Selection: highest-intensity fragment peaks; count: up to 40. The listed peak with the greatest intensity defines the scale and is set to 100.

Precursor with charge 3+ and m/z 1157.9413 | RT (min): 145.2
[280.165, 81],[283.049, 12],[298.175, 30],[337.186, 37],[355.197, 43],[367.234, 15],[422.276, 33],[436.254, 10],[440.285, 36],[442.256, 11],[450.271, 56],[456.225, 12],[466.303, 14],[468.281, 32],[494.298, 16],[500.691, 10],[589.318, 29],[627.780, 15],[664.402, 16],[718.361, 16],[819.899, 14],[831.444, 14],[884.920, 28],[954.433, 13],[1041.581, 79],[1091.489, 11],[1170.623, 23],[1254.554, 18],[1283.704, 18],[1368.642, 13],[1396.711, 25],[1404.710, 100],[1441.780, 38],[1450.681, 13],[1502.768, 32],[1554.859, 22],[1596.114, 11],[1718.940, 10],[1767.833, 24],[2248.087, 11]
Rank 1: GLPSLPVPPLQQTC[Carbamidomethyl]EHYISALEPIIEAEELK
Confidence in the match: 90%
Mods: carbamidomethylation on C14 | Intensity explained: 70% | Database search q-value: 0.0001 | Taxon: Sparus aurata | Neutral mass: 3470.802 Da | Residues whose order the peaks leave open: G1-S4, P6-V7, P8-Y17, S19-A20, P23-I24, A27-K31
Marked peaks: 589.32 y5; 718.36 y6; 831.44 y7; 1041.58 y9; 1170.62 y10; 1283.70 y11; 1441.78 y13; 1554.86 y14; 1404.71 y24++; 1502.77 y26++; 355.20 b4; 468.28 b5; 664.40 b7; 337.19 b4-H2O; 450.27 b5-H2O; 440.29 a5; 280.17 int LPS-H2O; 298.18 int LPS; 436.25 int PPLQ; 494.30 int PSLPV

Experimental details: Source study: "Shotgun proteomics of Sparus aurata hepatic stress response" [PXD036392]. The sample comes from Sparus aurata. Conditions of this sample: material: liver; trial: net handling; time: 45 days. Proteins were digested with trypsin. What were the spectra measured on? Q Exactive.